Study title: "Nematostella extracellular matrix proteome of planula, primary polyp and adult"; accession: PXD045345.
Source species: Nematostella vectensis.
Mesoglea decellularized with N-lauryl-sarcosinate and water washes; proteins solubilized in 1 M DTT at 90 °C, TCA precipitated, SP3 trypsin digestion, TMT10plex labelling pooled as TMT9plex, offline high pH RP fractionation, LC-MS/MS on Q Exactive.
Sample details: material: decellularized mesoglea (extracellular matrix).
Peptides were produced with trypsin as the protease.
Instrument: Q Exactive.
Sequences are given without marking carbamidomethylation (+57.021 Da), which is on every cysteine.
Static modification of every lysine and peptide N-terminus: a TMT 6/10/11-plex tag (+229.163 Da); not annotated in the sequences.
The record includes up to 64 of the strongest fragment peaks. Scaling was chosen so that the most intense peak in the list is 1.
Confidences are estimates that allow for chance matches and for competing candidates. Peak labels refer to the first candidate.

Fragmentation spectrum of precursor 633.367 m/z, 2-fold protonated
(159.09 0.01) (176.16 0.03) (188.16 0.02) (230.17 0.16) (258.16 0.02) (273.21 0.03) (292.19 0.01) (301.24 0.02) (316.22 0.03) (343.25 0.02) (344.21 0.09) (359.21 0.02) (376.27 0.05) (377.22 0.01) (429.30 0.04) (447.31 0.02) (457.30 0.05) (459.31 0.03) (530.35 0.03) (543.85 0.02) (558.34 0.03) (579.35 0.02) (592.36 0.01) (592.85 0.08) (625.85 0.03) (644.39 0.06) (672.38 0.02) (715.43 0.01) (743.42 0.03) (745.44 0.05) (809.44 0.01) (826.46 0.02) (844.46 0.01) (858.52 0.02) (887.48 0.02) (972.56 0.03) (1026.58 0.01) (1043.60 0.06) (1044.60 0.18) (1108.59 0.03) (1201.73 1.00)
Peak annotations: 376.27 y1 | 809.44 y5 | 344.21 b1 | 457.30 b2 | 558.34 b3 | 672.38 b4 | 743.42 b5 | 459.31 y2-CH4SO | 745.44 y5-CH4SO | 858.52 y6-CH4SO | 826.46 b6-CH4SO | 316.22 a1 | 429.30 a2 | 530.35 a3 | 644.39 a4 | 715.43 a5 | 230.17 whole tag
Leading candidate: NITNAM[Oxidation]K
Reliability: 99%
Modifications: oxidation on M6; Cleavages seen: 6 of 6; Residues whose order the peaks leave open: none